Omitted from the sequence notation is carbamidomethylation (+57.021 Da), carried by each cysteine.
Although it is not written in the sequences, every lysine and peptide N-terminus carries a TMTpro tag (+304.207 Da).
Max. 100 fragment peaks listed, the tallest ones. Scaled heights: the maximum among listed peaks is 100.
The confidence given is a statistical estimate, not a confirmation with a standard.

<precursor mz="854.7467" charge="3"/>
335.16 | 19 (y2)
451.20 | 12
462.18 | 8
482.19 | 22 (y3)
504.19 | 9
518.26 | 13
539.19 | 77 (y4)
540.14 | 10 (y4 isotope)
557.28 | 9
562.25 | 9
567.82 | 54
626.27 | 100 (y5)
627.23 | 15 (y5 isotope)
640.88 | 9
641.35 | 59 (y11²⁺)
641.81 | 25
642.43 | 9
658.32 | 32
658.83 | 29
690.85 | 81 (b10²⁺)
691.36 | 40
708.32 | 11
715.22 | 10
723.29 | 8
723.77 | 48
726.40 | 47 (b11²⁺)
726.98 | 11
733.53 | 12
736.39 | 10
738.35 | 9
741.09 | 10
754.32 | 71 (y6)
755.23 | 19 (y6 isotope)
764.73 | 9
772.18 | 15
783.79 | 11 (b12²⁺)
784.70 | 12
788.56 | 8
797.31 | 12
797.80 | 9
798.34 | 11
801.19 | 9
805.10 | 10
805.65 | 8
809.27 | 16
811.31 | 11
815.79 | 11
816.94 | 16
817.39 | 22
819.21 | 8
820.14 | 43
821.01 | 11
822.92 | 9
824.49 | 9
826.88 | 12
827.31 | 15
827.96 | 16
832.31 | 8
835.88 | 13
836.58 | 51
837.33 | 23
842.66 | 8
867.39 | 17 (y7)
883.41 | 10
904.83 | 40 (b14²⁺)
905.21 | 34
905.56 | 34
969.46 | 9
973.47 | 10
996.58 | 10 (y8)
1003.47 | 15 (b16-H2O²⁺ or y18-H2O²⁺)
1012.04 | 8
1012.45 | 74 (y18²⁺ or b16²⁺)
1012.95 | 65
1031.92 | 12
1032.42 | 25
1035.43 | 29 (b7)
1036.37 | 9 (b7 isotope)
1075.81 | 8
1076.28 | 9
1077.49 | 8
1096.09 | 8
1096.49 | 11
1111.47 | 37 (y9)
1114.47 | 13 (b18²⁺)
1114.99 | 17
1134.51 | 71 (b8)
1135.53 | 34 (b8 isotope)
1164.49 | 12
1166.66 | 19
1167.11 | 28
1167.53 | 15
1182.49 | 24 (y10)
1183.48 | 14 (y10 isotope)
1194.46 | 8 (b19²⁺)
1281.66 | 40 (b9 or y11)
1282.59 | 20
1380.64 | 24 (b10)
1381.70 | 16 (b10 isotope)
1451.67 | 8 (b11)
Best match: YAN(-17.03)DNGIVFVADEIQSGFCR (confidence 30%) or YANDN(-17.03)GIVFVADEIQSGFCR (confidence 30%)

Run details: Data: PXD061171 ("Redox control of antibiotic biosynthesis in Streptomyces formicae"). The sample is from Streptomyces formicae. Sample details: material: whole-cell biomass; medium: SFM agar; time: 5 days growth. The peptides come from proteins digested with trypsin. Recorded with CID fragmentation (instrument: Orbitrap Eclipse). Low-resolution MS/MS; allow 0.5 m/z on fragment masses.